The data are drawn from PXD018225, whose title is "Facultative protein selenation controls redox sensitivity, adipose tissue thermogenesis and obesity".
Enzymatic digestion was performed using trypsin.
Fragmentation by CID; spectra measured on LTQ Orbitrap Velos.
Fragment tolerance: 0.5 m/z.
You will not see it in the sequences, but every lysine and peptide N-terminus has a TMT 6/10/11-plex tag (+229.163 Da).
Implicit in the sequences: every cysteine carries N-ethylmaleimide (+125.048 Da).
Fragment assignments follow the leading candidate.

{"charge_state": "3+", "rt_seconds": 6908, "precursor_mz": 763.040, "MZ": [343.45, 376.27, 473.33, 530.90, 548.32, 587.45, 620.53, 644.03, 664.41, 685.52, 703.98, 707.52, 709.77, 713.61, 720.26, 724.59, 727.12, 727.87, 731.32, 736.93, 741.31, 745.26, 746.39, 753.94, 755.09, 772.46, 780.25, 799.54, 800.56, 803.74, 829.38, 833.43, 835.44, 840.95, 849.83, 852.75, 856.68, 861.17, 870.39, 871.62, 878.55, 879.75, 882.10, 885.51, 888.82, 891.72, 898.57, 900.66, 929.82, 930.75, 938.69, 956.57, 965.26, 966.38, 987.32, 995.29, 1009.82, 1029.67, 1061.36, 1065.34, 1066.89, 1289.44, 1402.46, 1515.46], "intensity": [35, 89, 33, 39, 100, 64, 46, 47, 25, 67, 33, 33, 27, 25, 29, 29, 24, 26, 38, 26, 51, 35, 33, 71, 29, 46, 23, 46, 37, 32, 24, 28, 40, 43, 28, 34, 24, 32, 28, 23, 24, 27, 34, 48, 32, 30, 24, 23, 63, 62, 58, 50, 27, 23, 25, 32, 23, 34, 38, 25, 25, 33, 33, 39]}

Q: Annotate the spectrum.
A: 376.27: y1 | 548.32: y3 | 685.52: y4 | 720.26: b3 | 727.87: y9(2+) | 772.46: y5 | 833.43: b4 | 870.39: b10(2+) | 885.51: y6 | 956.57: b12(2+) | 1061.36: b5 | 1289.44: b6

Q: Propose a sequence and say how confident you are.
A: DCFICCILSHGDK (confident)

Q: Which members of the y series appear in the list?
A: y1, y3, y4, y5, y6 and y9.

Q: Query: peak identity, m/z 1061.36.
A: The peak at m/z 1061.36 belongs to b5, i.e. the first 5 residues (DCFIC), charge 1+.

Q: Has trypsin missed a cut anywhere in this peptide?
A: Missed cleavages: none.

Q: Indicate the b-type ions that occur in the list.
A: b3, b4, b5, b6, b10 and b12.